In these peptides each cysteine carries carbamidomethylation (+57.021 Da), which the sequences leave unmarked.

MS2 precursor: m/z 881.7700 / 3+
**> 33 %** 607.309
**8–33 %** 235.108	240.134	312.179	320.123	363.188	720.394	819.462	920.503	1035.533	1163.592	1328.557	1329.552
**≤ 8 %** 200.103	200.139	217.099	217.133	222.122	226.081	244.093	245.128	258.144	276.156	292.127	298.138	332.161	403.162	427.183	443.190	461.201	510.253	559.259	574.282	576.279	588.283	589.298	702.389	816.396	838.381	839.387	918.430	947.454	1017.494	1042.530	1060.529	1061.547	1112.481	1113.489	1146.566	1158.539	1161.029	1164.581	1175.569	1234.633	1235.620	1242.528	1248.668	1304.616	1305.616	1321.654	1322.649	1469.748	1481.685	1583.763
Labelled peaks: {"200.10": "int(AQ)", "217.10": "int(FS-H2O)", "217.13": "int(PF-CO)", "226.08": "int(EN-H2O)", "235.11": "int(FS)", "240.13": "b2-H2O", "244.09": "int(EN)", "245.13": "int(PF)", "258.14": "b2", "276.16": "y2", "298.14": "b3-NH3", "332.16": "int(PFS)", "363.19": "y3", "461.20": "int(PFSE)", "510.25": "y4", "559.26": "b5-NH3", "576.28": "b5", "588.28": "b10++", "589.30": "y5-H2O", "607.31": "y5", "702.39": "y6-H2O", "720.39": "y6", "816.40": "b7-NH3", "819.46": "y7", "920.50": "y8", "947.45": "b8", "1035.53": "y9", "1042.53": "b9-H2O", "1060.53": "b9", "1146.57": "y10-NH3", "1158.54": "b10-NH3", "1163.59": "y10", "1175.57": "b10", "1234.63": "y11", "1304.62": "b11-H2O", "1305.62": "b11-NH3", "1321.65": "y12", "1322.65": "b11", "1583.76": "y14"}
ID: EKGFNKENIDFSAQDTVLPFSEK (almost certain)
Chemical formula: C118H179N29O40
Theoretical neutral mass: 2642.2864 Da
Error: +0.7 ppm
Bonds covered: 16 of 22
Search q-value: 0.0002
Taxon: Dreissena polymorpha

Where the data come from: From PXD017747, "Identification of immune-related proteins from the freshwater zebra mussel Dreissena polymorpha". In terms of species, the sample is from Dreissena polymorpha. For digestion, trypsin was used. Which instrument? Q Exactive HF.